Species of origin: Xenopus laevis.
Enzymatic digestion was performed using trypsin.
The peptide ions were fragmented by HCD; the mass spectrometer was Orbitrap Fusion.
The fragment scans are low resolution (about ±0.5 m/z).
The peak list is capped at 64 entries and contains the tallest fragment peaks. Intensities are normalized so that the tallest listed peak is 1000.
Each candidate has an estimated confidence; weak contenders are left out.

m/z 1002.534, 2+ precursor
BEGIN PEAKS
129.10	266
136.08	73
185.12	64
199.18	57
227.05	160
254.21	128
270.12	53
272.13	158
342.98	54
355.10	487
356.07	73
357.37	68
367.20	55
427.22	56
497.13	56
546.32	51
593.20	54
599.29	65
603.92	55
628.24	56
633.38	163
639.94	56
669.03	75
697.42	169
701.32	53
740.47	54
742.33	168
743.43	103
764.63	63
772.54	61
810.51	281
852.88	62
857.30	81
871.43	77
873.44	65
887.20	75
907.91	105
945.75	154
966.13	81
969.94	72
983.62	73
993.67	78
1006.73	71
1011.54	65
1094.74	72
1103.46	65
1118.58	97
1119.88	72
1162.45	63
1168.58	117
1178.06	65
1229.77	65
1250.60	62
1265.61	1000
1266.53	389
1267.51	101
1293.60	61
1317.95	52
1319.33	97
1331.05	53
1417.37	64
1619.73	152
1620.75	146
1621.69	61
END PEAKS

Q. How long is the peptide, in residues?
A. 17 amino acid residues.

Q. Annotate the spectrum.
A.
* 136.08 = Imm-Y
* 185.12 = b2
* 254.21 = b3-H2O
* 272.13 = b3
* 357.37 = a4
* 367.20 = b4-H2O
* 593.20 = b6-H2O
* 633.38 = y10(2+)
* 697.42 = y11(2+)
* 742.33 = y5
* 743.43 = y5 M+1
* 810.51 = y13(2+)
* 857.30 = y6
* 993.67 = precursor-H2O(2+)
* 1168.58 = y9
* 1265.61 = y10
* 1266.53 = y10 M+1
* 1619.73 = y13
* 1620.75 = y13 M+1

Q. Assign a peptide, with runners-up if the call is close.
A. LASLPEKPPTIDWAFYR (prob. 0.99)

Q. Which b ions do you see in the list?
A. b2 and b3.

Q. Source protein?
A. ATP synthase subunit d, mitochondrial (atp5pd.S, Q6NTS1), residues 42 to 58; the same sequence is also encoded elsewhere (other genes: 1).